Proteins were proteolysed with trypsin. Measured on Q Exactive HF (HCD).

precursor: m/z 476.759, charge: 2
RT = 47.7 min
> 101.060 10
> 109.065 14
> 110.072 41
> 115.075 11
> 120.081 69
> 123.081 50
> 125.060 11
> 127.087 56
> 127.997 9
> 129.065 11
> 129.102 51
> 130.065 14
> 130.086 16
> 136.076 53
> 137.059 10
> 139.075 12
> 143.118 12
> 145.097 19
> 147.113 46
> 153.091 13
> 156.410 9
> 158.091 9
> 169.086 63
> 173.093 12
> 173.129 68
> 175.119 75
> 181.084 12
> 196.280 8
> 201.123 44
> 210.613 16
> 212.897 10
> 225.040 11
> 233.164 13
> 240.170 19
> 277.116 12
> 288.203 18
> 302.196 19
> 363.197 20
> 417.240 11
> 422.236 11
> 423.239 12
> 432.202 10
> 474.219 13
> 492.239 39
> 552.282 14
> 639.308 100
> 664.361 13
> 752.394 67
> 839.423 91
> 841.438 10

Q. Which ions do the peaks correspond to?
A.
120.081: Imm-F
158.091: y1-NH3
173.129: a2
175.119: y1
201.123: b2
277.116: int(FE)
363.197: y3
492.239: y4
639.308: y5
752.394: y6
839.423: y7

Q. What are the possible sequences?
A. {"ISLFETSR": 0.99}

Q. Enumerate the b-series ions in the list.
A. b2.

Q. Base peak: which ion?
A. The ion y5 gives the peak at m/z 639.308; it corresponds to the last 5 residues (FETSR), charge 1+.

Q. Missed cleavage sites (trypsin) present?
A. None were missed.